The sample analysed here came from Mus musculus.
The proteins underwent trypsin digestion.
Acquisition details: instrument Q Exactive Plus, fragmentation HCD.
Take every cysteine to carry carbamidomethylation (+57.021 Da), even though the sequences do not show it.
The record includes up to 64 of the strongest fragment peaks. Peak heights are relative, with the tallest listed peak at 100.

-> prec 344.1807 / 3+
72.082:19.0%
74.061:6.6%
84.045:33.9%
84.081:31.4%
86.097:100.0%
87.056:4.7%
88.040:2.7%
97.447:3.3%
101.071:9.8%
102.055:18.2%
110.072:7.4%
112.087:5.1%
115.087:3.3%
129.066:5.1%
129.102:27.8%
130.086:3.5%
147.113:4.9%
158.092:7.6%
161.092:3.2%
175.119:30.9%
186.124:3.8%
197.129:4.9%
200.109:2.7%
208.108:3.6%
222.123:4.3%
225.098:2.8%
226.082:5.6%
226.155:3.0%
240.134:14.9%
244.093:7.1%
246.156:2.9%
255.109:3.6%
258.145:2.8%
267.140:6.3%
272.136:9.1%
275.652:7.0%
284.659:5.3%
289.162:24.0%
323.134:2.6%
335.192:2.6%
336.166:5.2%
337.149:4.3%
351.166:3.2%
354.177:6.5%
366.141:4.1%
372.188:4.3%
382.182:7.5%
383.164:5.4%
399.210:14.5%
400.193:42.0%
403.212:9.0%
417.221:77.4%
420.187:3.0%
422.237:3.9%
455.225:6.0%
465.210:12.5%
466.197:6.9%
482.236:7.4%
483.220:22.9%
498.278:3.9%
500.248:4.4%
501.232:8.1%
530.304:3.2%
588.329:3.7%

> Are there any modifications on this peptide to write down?
No, none to report.

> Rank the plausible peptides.
EKNEIQNR
Chance of being right: 99%

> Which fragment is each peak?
{"y1": 175.119, "y2": 289.162, "y3": 417.221, "y4": 530.304, "b2": 258.145, "b3": 372.188, "b4": 501.232, "y1-NH3": 158.092, "y2-NH3": 272.136, "y3-H2O": 399.210, "y3-NH3": 400.193, "b2-H2O": 240.134, "b3-H2O": 354.177, "b4-H2O": 483.220, "a1": 102.055, "int. NE-H2O": 226.082, "int. NE": 244.093, "immonium E-H2O": 84.045, "immonium K-NH3": 84.081, "immonium L/I": 86.097, "immonium N": 87.056, "immonium Q": 101.071, "immonium R-NH3": 112.087}

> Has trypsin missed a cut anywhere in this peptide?
The count is 1, after K2.

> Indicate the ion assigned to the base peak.
At m/z 86.097 the ion is immonium L/I, which denotes the immonium ion of leucine or isoleucine.